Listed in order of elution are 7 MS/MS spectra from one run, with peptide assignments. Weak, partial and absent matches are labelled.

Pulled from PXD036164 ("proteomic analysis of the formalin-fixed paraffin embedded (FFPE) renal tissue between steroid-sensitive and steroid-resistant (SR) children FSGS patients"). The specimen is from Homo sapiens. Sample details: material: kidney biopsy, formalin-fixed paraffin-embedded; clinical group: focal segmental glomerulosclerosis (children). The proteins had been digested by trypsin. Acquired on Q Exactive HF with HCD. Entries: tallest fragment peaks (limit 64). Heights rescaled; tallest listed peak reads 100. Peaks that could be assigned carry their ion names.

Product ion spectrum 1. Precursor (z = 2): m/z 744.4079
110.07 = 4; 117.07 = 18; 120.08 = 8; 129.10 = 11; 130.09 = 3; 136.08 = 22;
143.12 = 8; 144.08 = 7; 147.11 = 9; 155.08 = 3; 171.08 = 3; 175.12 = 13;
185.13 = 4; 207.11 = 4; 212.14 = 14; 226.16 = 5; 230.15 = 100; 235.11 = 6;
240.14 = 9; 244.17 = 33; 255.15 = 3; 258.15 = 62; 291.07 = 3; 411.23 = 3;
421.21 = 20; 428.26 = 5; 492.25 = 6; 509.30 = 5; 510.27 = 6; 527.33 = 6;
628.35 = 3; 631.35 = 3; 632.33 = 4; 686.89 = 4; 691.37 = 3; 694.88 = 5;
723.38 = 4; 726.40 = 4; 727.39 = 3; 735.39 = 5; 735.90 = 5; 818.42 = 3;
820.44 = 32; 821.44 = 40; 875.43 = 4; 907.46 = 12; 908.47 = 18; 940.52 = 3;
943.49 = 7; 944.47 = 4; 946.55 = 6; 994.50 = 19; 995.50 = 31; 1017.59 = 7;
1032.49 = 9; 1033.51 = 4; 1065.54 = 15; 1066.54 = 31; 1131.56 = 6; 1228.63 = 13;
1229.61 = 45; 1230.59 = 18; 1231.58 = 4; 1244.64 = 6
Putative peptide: no peptide assigned
Observed mass: 1486.801 Da

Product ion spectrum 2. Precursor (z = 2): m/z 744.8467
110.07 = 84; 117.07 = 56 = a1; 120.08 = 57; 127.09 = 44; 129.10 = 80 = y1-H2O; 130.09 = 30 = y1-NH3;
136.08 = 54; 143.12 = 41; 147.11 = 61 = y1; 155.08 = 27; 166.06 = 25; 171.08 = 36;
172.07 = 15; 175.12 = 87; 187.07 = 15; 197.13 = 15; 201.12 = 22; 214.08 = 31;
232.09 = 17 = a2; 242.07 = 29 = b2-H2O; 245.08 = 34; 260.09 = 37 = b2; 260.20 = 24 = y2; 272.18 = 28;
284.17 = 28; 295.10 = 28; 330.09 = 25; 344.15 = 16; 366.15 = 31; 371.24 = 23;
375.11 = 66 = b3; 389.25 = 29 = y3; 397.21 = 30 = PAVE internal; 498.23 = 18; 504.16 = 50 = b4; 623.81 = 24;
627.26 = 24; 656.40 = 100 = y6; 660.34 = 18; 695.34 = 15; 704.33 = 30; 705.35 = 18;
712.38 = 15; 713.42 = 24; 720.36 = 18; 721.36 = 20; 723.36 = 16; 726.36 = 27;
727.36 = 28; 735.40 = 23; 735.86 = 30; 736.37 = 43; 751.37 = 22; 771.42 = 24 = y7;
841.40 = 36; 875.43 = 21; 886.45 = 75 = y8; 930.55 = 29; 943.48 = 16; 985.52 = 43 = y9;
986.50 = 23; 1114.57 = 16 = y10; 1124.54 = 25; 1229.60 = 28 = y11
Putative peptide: [Carbamidomethyl]-SDDEVDDPAVELK 70%
Observed mass: 1487.679 Da

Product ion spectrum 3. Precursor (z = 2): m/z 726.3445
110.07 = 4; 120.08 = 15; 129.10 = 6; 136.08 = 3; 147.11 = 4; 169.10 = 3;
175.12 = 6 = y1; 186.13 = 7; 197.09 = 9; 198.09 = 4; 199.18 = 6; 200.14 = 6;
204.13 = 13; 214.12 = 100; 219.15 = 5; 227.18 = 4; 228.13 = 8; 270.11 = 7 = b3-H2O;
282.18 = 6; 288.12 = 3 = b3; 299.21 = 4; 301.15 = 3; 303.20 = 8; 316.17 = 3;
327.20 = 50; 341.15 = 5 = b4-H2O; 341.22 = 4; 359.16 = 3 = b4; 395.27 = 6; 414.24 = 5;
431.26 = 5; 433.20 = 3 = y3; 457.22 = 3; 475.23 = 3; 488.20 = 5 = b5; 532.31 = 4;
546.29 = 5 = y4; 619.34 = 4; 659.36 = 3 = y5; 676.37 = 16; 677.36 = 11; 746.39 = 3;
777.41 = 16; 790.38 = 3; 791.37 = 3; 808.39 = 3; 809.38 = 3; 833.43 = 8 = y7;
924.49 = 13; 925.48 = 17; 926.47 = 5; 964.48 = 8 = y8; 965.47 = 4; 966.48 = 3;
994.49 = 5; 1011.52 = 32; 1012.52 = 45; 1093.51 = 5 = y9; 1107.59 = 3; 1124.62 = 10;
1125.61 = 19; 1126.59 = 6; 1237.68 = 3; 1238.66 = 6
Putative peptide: [Formyl]-TGTAEMSSILEER 40%
Observed mass: 1450.674 Da

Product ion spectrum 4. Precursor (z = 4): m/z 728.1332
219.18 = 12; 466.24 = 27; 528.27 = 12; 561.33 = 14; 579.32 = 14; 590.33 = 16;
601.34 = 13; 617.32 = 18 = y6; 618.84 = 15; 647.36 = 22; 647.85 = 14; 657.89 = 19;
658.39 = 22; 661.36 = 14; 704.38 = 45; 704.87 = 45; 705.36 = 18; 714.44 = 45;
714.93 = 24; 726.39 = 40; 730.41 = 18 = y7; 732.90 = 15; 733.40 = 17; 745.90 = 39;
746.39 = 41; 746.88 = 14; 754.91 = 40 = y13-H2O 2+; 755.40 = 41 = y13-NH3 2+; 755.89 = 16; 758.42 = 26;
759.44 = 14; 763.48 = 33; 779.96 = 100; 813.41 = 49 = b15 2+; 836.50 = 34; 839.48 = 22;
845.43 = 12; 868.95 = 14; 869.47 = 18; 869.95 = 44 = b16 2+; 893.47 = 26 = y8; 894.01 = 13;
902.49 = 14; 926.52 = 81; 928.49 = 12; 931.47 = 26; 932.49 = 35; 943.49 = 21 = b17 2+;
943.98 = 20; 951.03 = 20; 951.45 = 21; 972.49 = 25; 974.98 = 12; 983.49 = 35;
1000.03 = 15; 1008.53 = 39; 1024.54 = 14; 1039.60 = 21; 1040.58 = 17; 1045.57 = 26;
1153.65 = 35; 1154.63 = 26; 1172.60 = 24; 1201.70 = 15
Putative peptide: VTNVK[Methyl]DGTTHQTSLELFMYLNEVAGK 20%; VTNVKDGTTHQTSLE[Methyl]LFMYLNEVAGK 5%; VTNVKD[Methyl]GTTHQTSLELFMYLNEVAGK 5%
The fragments leave the site open.
Observed mass: 2908.504 Da

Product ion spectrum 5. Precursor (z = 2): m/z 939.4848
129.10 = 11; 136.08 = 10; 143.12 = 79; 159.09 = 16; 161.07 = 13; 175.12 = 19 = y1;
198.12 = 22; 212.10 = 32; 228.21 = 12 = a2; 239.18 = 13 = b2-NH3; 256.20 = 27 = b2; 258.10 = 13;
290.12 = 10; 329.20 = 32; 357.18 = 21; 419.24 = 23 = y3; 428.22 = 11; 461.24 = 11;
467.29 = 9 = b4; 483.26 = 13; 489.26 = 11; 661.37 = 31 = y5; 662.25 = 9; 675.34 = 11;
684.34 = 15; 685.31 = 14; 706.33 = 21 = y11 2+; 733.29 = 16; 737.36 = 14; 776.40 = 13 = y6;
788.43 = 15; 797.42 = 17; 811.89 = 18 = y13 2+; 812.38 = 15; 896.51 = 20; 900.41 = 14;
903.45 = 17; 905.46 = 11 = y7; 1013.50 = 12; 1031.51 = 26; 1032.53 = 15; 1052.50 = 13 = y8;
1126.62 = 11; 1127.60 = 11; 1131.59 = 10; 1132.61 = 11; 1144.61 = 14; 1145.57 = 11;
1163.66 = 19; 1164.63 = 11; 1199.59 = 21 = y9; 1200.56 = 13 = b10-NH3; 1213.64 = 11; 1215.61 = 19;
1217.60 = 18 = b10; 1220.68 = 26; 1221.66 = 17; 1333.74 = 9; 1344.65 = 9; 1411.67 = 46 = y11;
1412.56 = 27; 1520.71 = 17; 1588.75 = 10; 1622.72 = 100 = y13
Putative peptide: K[Methyl]IPNPDFFEDLEPFR 90%
Formula: C89H128N20O25
Theoretical neutral mass: 1876.9359 Da
Precursor error: +10.2 ppm
Share of listed intensity explained: 34%
Bond coverage: 9 of 14
Observed mass: 1876.955 Da
Order not fixed by the main ion series: K1-I2, P3-N4, P5-D6, L11-E12, P13-F14

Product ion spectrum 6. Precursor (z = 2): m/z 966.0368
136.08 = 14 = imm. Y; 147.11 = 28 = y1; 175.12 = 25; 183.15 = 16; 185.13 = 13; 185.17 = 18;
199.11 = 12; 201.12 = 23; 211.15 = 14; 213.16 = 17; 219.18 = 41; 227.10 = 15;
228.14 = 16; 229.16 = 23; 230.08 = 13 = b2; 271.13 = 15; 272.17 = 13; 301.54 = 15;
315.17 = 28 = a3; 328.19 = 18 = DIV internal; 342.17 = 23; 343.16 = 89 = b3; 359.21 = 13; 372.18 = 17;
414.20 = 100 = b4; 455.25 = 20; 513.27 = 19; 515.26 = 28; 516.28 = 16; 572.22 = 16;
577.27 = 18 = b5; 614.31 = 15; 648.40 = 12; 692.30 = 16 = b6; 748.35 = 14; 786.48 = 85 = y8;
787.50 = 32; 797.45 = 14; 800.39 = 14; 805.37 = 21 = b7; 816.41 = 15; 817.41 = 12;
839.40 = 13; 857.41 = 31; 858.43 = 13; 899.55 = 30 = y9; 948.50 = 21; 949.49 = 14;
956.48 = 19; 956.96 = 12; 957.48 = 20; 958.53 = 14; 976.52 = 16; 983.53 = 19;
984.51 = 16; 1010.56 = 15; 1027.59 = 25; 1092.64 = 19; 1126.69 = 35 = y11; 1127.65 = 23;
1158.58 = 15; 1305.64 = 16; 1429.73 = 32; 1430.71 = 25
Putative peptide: [Formyl]-SNLAYDIVQLPTGLTGIK 90%
Formula: C87H143N21O28
Theoretical neutral mass: 1930.0411 Da
Precursor error: +9.3 ppm
Share of listed intensity explained: 35%
Bond coverage: 9 of 17
Observed mass: 1930.059 Da
Order not fixed by the main ion series: S1-N2, V8-Q9, P11-I17

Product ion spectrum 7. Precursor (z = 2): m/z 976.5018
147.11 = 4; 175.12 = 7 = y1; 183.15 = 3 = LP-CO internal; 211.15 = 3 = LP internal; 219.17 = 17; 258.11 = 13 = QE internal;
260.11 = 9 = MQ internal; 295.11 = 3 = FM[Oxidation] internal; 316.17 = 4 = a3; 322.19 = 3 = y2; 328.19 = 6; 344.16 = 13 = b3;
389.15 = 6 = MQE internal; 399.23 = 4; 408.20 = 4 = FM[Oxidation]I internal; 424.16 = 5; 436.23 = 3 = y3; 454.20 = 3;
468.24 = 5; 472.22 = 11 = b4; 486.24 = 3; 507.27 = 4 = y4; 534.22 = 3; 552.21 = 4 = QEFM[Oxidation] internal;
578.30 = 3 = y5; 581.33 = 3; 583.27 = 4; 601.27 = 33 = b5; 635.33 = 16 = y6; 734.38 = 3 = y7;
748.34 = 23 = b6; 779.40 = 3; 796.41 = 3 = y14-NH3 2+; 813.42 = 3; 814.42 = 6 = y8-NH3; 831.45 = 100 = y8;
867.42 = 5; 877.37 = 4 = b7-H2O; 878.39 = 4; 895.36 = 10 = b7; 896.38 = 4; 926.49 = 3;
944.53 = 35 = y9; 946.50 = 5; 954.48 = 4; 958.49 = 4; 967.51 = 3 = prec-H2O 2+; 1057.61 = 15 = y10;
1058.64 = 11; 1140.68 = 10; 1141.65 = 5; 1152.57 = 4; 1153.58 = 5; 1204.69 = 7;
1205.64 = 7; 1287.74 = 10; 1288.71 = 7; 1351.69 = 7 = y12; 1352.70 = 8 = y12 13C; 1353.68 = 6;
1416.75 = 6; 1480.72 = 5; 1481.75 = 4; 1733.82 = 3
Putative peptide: [Formyl]-LAMQEFM[Oxidation]ILPVGAANFR 90%
Formula: C88H138N22O24S2
Theoretical neutral mass: 1950.9696 Da
Precursor error: +10.0 ppm
Share of listed intensity explained: 67%
Bond coverage: 14 of 16
Observed mass: 1950.989 Da
Order not fixed by the main ion series: L1-M3